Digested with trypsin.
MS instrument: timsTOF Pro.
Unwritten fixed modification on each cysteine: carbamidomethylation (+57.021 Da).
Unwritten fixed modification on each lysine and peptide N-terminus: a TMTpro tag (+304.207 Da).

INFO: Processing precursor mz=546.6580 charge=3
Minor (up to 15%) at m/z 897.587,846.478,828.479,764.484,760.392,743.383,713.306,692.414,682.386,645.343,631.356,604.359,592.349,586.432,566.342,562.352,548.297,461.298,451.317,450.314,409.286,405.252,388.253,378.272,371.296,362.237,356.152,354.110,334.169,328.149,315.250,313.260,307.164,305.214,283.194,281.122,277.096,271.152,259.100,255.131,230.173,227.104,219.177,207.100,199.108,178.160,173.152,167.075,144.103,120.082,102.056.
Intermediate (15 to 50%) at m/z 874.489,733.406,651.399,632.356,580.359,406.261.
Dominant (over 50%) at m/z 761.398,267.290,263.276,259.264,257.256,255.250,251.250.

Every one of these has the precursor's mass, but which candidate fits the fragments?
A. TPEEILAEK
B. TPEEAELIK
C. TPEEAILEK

Chosen: A (TPEEILAEK).

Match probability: 0.99
Assignments: b4 = 761.398, b3 = 632.356, b1 = 406.261, y3 = 651.399, a4 = 733.406, b5 = 874.489, y2 = 580.359, y1 = 451.317, a3 = 604.359, y4 = 764.484, cleaved tag = 305.214, a1 = 378.272, imm. E = 102.056, b4-H2O = 743.383, y2-H2O = 562.352